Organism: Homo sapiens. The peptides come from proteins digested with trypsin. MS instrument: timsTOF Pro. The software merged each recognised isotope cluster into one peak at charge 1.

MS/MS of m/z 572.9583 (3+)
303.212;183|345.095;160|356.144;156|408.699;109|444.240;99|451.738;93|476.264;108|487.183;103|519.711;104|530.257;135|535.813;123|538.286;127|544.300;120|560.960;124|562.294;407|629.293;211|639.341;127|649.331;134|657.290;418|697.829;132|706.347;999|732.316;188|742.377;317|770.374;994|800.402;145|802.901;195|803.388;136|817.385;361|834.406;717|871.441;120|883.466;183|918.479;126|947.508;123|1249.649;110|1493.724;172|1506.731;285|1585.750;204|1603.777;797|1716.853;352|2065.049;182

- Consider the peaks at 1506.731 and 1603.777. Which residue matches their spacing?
  It works out to 97.046, which fits proline (P) (residue mass 97.053).

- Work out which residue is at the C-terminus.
  R = arginine.

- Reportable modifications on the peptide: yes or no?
  None to report.

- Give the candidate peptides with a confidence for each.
  LPEEMGLLQGSSGDKR, probability 99%

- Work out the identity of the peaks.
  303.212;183 y2|345.095;160 unassigned|356.144;156 internal-PEE|408.699;109 y8-H2O(2+)|444.240;99 unassigned|451.738;93 unassigned|476.264;108 unassigned|487.183;103 internal-PEEM|519.711;104 unassigned|530.257;135 unassigned|535.813;123 unassigned|538.286;127 unassigned|544.300;120 unassigned|560.960;124 unassigned|562.294;407 y5|629.293;211 a6|639.341;127 unassigned|649.331;134 y6|657.290;418 b6|697.829;132 unassigned|706.347;999 y7|732.316;188 unassigned|742.377;317 a7|770.374;994 b7|800.402;145 unassigned|802.901;195 unassigned|803.388;136 unassigned|817.385;361 y8-NH3|834.406;717 y8|871.441;120 unassigned|883.466;183 b8|918.479;126 unassigned|947.508;123 unassigned|1249.649;110 unassigned|1493.724;172 unassigned|1506.731;285 y14|1585.750;204 y15-H2O|1603.777;797 y15|1716.853;352 parent|2065.049;182 unassigned

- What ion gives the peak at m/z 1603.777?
  m/z 1603.777, ion y15, the last 15 residues (PEEMGLLQGSSGDKR), charge 1+.